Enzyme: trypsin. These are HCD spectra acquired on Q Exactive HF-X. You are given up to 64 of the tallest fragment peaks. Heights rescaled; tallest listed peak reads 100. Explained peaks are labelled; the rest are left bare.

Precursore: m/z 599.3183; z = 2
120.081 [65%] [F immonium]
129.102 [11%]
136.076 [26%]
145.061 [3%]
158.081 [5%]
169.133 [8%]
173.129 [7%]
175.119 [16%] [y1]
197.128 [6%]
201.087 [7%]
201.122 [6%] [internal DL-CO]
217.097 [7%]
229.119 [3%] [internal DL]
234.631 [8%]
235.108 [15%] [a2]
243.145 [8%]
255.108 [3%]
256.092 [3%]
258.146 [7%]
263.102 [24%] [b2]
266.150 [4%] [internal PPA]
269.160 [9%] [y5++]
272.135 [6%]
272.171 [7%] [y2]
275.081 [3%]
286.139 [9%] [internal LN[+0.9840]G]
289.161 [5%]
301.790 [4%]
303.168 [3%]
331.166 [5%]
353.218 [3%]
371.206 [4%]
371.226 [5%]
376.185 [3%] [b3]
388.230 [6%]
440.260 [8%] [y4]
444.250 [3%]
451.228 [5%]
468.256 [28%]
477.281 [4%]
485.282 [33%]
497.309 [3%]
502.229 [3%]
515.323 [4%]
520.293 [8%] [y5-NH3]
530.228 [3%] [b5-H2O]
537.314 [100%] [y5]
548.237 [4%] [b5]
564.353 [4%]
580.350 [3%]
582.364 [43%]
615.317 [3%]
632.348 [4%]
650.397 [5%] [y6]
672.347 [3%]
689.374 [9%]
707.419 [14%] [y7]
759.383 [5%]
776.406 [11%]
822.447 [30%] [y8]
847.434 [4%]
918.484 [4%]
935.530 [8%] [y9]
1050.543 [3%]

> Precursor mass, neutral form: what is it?
1196.622 Da [(m/z − 1.00728) × 2].

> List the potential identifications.
FDLN[+0.9840]GIPPAPR, 0.99

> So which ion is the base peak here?
That's y5 at m/z 537.314, in other words the last 5 residues (PPAPR), charge 1+.

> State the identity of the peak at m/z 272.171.
The ion y2 gives the peak at m/z 272.171; it corresponds to the last 2 residues (PR), charge 1+.

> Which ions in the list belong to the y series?
y1, y2, y4, y5, y6, y7, y8 and y9.